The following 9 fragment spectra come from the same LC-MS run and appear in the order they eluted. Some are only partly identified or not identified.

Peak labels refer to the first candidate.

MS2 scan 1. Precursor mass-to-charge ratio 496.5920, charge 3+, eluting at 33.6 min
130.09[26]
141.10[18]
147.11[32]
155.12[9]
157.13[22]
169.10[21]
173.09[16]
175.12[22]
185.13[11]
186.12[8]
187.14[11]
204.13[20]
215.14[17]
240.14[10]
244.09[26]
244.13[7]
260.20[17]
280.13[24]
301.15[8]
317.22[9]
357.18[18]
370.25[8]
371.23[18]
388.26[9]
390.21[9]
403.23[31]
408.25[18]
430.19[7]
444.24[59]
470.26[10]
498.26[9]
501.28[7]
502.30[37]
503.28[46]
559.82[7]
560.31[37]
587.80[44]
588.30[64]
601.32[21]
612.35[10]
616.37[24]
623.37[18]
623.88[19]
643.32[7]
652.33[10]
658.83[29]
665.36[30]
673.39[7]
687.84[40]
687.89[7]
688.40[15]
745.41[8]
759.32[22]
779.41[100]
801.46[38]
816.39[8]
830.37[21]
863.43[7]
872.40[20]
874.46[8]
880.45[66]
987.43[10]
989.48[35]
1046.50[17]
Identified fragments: 147.11 (y1), 260.20 (y2), 388.26 (y3), 503.28 (y4), 616.37 (y5), 745.41 (y6), 874.46 (y7), 989.48 (y8), 587.80 (y9++), 652.33 (y10++), 687.84 (y11++), 185.13 (b2), 872.40 (b7), 130.09 (y1-NH3), 370.25 (y3-H2O), 371.23 (y3-NH3), 643.32 (y10-H2O++), 157.13 (a2), 357.18 (internal IDQ), 430.19 (internal EK(+57.02)D), 470.26 (internal IDQL), 588.30 (y9++ isotope)
Best hit: IAEK(+57.02)DEEIDQLK 0.50 or IAEKD(+57.02)EEIDQLK 0.15 or IAE(+57.02)KDEEIDQLK 0.05
Precursor neutral mass: 1486.754 Da

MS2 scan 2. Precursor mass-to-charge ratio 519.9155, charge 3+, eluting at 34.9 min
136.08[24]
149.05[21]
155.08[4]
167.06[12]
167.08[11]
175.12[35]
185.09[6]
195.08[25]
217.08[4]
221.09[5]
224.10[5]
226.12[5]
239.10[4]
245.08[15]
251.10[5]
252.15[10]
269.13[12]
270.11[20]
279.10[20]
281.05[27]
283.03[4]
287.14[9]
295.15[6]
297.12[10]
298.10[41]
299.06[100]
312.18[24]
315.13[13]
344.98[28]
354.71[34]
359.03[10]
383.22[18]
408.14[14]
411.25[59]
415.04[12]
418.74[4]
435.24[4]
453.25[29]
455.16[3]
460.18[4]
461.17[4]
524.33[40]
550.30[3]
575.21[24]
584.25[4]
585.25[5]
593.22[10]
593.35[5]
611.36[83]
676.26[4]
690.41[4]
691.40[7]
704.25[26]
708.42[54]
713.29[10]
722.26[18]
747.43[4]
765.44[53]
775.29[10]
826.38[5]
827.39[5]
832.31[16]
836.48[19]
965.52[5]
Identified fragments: 175.12 (y1), 312.18 (y2), 411.25 (y3), 524.33 (y4), 611.36 (y5), 708.42 (y6), 354.71 (y6++), 765.44 (y7), 383.22 (y7++), 836.48 (y8), 418.74 (y8++), 965.52 (y9), 315.13 (b2), 593.22 (b4), 722.26 (b5), 295.15 (y2-NH3), 593.35 (y5-H2O), 690.41 (y6-H2O), 747.43 (y7-H2O), 297.12 (b2-H2O), 298.10 (b2-NH3), 460.18 (b3-H2O), 461.17 (b3-NH3), 575.21 (b4-H2O), 704.25 (b5-H2O), 775.29 (b6-H2O), 832.31 (b7-H2O), 287.14 (a2), 155.08 (internal GP), 167.08 (internal PS-H2O), 185.09 (internal PS), 217.08 (internal DE-CO), 226.12 (internal AGP), 245.08 (internal DE), 251.10 (internal YD-CO), 279.10 (internal YD), 408.14 (internal EYD), 136.08 (Imm-Y)
Best hit: (+57.02)-QEYDEAGPSIVHR 0.70 or QE(+57.02)YDEAGPSIVHR 0.05
Precursor neutral mass: 1556.725 Da

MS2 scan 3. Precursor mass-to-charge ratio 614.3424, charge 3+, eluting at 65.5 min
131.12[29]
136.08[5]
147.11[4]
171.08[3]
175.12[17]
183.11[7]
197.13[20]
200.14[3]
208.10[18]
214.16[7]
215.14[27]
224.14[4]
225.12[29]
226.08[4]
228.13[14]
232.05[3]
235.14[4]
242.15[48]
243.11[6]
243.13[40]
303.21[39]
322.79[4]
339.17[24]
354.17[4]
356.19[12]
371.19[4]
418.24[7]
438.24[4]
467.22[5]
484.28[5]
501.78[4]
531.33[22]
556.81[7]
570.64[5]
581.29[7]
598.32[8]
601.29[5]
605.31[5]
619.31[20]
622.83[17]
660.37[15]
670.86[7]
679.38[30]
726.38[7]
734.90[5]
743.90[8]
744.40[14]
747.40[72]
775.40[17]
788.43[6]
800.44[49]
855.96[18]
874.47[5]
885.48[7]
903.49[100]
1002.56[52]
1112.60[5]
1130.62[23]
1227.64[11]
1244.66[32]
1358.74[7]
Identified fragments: 147.11 (y1), 303.21 (y2), 418.24 (y3), 531.33 (y4), 660.37 (y5), 747.40 (y6), 903.49 (y7), 1002.56 (y8), 501.78 (y8++), 1130.62 (y9), 1244.66 (y10), 622.83 (y10++), 679.38 (y11++), 743.90 (y12++), 800.44 (y13++), 242.15 (b2), 484.28 (b4), 885.48 (y7-H2O), 1112.60 (y9-H2O), 556.81 (y9-H2O++), 1227.64 (y10-NH3), 670.86 (y11-NH3++), 734.90 (y12-H2O++), 855.96 (y14-NH3++), 224.14 (b2-H2O), 225.12 (b2-NH3), 214.16 (a2), 200.14 (internal LN-CO), 215.14 (internal LE-CO), 228.13 (internal LN), 243.11 (internal NQ), 243.13 (internal LE), 356.19 (internal LNQ), 371.19 (internal QLE), 744.40 (y12++ isotope)
Best hit: IQLELNQVK(+27.99)SEIDRK 0.85
Mass error: -0.0 ppm; Matched intensity: 75%; Precursor neutral mass: 1840.005 Da

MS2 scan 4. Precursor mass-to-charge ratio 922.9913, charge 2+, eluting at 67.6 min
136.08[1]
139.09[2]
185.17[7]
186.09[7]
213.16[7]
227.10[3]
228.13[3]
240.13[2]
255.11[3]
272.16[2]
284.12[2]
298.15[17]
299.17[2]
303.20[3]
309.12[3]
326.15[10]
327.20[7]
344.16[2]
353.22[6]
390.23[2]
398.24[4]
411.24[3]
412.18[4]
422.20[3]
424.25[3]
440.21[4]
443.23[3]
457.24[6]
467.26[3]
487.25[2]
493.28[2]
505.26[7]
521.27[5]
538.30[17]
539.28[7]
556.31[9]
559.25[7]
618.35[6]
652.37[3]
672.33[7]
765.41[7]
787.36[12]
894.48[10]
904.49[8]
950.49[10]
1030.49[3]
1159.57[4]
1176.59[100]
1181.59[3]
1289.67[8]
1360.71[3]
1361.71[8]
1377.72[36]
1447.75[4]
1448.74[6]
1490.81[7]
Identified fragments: 303.20 (y2), 390.23 (y3), 505.26 (y4), 618.35 (y5), 765.41 (y6), 950.49 (y8), 1176.59 (y10), 1289.67 (y11), 1360.71 (y12), 1447.75 (y13), 213.16 (b2), 327.20 (b3), 398.24 (b4), 556.31 (b6), 487.25 (y4-H2O), 1159.57 (y10-NH3), 467.26 (b5-H2O), 538.30 (b6-H2O), 539.28 (b6-NH3), 652.37 (b7-NH3), 185.17 (a2), 186.09 (internal NA), 227.10 (internal PE), 228.13 (internal LN), 272.16 (internal SAI), 284.12 (internal PEG), 299.17 (internal LNA), 344.16 (internal NASA), 412.18 (internal PEGQ), 559.25 (internal PEGQF), 672.33 (internal PEGQFI)
Best hit: VLNASAIPEGQFIDSK(+27.99)K 0.85
Mass error: +0.0 ppm; Matched intensity: 61%; Precursor neutral mass: 1843.968 Da

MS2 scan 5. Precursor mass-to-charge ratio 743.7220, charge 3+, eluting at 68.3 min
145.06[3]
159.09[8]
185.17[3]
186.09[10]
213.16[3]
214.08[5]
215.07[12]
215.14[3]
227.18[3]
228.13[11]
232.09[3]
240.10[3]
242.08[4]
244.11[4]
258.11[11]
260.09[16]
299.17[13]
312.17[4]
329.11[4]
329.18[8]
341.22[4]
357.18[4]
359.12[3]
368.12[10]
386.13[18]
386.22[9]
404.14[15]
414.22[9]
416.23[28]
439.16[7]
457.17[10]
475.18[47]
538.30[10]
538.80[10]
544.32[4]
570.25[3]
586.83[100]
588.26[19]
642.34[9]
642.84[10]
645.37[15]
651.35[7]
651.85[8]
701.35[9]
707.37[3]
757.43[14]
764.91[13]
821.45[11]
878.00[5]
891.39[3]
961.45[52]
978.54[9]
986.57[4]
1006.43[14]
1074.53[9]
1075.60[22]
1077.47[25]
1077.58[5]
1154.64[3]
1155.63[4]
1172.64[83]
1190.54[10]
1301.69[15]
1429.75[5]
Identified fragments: 416.23 (y4), 544.32 (y5), 645.37 (y6), 978.54 (y9), 1075.60 (y10), 538.30 (y10++), 1172.64 (y11), 586.83 (y11++), 1301.69 (y12), 651.35 (y12++), 1429.75 (y13), 764.91 (y14++), 821.45 (y15++), 878.00 (y16++), 260.09 (b2), 404.14 (b4), 475.18 (b5), 588.26 (b6), 701.35 (b7), 1154.64 (y11-H2O), 1155.63 (y11-NH3), 642.34 (y12-H2O++), 242.08 (b2-H2O), 329.11 (b3-H2O), 386.13 (b4-H2O), 457.17 (b5-H2O), 570.25 (b6-H2O), 145.06 (a1), 232.09 (a2), 185.17 (internal IV-CO), 213.16 (internal IV), 227.18 (internal LI), 228.13 (internal VQ), 240.10 (internal QE-H2O), 258.11 (internal QE), 329.18 (internal SGAL), 341.22 (internal IVQ), 357.18 (internal VQE), 538.80 (y10++ isotope), 642.84 (y12-H2O++ isotope), 651.85 (y12++ isotope)
Best hit: (+57.02)-DSSGALIVQEPPSFVTKPGSR 0.70
Precursor neutral mass: 2228.144 Da

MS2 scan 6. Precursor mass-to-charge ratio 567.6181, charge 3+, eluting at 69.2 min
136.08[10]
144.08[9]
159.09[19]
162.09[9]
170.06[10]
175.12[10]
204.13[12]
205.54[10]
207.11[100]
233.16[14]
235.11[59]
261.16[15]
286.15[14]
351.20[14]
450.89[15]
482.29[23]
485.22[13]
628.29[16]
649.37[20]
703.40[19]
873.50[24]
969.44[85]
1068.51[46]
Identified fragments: 175.12 (y1), 482.29 (y3), 969.44 (y7), 485.22 (y7++), 1068.51 (y8), 235.11 (b2), 207.11 (a2), 233.16 (internal FL-CO), 261.16 (internal FL), 286.15 (internal VW), 159.09 (Imm-W)
Best hit: SFLVWVNEEDH(+57.02)LR 0.35
Precursor neutral mass: 1699.832 Da

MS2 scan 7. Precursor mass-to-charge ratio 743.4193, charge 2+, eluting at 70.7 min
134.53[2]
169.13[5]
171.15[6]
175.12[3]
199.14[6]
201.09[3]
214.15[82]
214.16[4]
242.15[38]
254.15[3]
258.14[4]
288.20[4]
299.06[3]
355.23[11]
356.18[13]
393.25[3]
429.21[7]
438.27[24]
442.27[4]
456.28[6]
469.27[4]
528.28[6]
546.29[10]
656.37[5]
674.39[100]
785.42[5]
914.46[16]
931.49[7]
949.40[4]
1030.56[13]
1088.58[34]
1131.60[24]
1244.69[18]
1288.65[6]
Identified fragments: 393.25 (y3), 674.39 (y6), 931.49 (y8), 1030.56 (y9), 1131.60 (y10), 1244.69 (y11), 242.15 (b2), 355.23 (b3), 456.28 (b4), 656.37 (y6-H2O), 785.42 (y7-H2O), 914.46 (y8-NH3), 438.27 (b4-H2O), 214.15 (a2), 429.21 (internal PPSF), 442.27 (internal LTVQ), 528.28 (internal PPSFV)
Best hit: (+57.02)-ALLTVQEPPSFVK 0.70
Precursor neutral mass: 1484.824 Da

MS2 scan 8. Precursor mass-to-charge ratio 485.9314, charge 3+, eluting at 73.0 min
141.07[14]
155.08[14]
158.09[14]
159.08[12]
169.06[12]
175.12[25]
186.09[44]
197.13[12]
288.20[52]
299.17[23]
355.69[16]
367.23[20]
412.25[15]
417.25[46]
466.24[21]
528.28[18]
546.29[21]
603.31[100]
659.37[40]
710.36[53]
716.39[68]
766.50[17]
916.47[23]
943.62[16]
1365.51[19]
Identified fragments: 175.12 (y1), 288.20 (y2), 417.25 (y3), 546.29 (y4), 659.37 (y5), 916.47 (y7), 186.09 (b2), 299.17 (b3), 412.25 (b4), 528.28 (y4-H2O), 169.06 (b2-NH3), 158.09 (a2)
Best hit: ANLLQAE(+57.02)IEELR 0.55 or ANLLQAEIE(+57.02)ELR 0.20
Precursor neutral mass: 1454.772 Da

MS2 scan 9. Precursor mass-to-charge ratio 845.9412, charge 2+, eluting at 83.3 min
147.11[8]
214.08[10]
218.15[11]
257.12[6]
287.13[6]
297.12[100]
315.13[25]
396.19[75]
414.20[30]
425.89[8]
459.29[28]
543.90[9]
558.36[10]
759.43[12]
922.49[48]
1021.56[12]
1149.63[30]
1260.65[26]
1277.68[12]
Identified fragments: 147.11 (y1), 218.15 (y2), 459.29 (y5), 558.36 (y6), 759.43 (y8), 922.49 (y9), 1021.56 (y10), 1149.63 (y11), 1277.68 (y12), 214.08 (b2), 315.13 (b3), 414.20 (b4), 1260.65 (y12-NH3), 297.12 (b3-H2O), 396.19 (b4-H2O), 287.13 (a3), 257.12 (internal QQ)
Best hit: (+27.99)-GQTVQQVYNSVGALAK 0.90
Mass error: -0.4 ppm; Matched intensity: 96%; Precursor neutral mass: 1689.868 Da

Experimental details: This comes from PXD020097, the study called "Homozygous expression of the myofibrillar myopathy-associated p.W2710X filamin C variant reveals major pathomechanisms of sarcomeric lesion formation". Sample origin: Mus musculus. Sample details: material: soleus muscle fiber sarcoplasm, laser-microdissected; extract: tryptic digest. The proteins were cleaved with trypsin. These spectra were measured on Q Exactive.